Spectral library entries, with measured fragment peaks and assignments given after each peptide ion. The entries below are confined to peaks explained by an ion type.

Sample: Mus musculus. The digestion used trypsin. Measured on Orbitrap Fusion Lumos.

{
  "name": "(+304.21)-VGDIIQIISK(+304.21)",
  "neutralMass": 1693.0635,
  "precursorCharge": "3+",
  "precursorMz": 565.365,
  "mz": [101.0715, 305.2186, 404.2879, 451.3217, 538.3541, 576.3335, 651.4395, 661.4280, 689.4177, 802.5032, 930.5635],
  "ab": [20, 7, 9, 29, 60, 77, 36, 5, 100, 36, 21],
  "ann": ["Q immonium", "whole tag", "b1", "y1", "y2", "b3", "y3", "a4", "b4", "b5", "b6"]
}
Probability correct: 0.99

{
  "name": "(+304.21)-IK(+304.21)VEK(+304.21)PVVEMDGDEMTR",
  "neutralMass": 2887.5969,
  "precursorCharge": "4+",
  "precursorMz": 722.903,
  "mz": [104.0531, 175.1198, 305.2161, 390.3036, 407.2091, 418.3010, 504.3434, 536.2527, 539.8648, 645.7527, 708.3016, 785.1215, 823.3256, 954.3727, 1083.4081, 1182.4827, 1378.6046],
  "ab": [11, 36, 36, 11, 15, 36, 10, 62, 14, 9, 100, 11, 15, 28, 29, 30, 54],
  "ann": ["M immonium", "y1", "whole tag", "a1", "y3", "b1", "b5 3+", "y4", "b4 2+", "b9 3+", "y6", "b13 3+", "y7", "y8", "y9", "y10", "y12"]
}
Probability correct: 0.90